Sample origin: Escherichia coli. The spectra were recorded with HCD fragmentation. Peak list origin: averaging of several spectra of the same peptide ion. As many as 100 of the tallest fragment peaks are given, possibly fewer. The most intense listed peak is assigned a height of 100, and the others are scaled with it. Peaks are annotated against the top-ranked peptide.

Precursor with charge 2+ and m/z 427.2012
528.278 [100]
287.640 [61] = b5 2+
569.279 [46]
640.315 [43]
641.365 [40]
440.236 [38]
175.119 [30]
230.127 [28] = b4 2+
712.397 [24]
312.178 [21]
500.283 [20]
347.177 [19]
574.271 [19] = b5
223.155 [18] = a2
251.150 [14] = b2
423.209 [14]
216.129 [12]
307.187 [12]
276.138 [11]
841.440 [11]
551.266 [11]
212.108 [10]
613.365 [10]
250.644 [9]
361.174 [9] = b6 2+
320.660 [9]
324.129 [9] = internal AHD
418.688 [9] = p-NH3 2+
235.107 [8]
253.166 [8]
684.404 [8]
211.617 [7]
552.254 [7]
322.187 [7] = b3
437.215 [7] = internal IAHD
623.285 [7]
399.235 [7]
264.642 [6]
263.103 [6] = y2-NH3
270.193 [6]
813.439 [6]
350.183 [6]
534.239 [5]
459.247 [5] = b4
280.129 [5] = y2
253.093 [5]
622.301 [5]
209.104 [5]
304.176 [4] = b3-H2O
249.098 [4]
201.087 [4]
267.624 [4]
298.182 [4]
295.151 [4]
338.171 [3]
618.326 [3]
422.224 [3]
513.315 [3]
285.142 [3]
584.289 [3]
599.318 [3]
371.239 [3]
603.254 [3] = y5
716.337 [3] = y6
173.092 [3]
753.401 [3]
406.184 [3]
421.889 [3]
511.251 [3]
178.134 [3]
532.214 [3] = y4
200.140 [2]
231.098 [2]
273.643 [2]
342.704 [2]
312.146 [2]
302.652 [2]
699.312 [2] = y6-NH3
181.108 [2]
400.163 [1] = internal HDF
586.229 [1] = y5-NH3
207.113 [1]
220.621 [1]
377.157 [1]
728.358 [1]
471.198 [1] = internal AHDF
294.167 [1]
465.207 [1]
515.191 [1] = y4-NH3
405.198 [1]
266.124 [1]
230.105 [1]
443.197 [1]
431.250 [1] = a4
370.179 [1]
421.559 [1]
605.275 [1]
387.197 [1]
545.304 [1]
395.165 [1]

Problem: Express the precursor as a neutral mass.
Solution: That works out to 852.388 Da: (m/z − 1.00728) × 2.

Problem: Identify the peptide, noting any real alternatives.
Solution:
#1 HIAHDFN (99%)

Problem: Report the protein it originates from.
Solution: Chaperone protein HtpG (htpG, P0A6Z3), residues 252 to 258.

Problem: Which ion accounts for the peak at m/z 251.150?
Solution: The peak at m/z 251.150 is the ion b2, which here means the first 2 residues (HI), charge 1+.

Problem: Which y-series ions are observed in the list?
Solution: y2, y4, y5 and y6.